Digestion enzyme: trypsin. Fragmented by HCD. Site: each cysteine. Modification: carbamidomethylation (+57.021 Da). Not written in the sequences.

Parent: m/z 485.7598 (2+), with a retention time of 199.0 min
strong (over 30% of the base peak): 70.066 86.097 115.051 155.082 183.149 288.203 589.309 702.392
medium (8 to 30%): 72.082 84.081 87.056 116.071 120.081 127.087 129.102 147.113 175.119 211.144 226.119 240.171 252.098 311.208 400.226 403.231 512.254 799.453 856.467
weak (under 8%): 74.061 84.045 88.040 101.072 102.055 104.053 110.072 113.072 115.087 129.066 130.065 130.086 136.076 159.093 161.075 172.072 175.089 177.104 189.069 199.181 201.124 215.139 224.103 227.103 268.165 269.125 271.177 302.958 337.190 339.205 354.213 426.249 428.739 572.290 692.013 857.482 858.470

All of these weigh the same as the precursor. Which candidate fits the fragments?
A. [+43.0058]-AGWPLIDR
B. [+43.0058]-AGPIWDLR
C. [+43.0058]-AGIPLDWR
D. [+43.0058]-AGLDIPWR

Select B ([+43.0058]-AGPIWDLR). Matched b and y ions: 8 for A, 12 for B, 8 for C and 7 for D.

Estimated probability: 99%
Assigned peaks: immonium P at 70.066, immonium L/I at 86.097, a1+ at 87.056, immonium D at 88.040, b1+ at 115.051, int. GP-CO at 127.087, int. GP at 155.082, immonium W at 159.093, b2+ at 172.072, y1+ at 175.119, int. PI-CO at 183.149, int. PI at 211.144, int. GPI at 268.165, b3+ at 269.125, y2-NH3+ at 271.177, y2+ at 288.203, y6++ at 400.226, y3+ at 403.231, y7++ at 428.739, int. PIWD at 512.254, y4-NH3+ at 572.290, y4+ at 589.309, y5+ at 702.392, y6+ at 799.453, y7+ at 856.467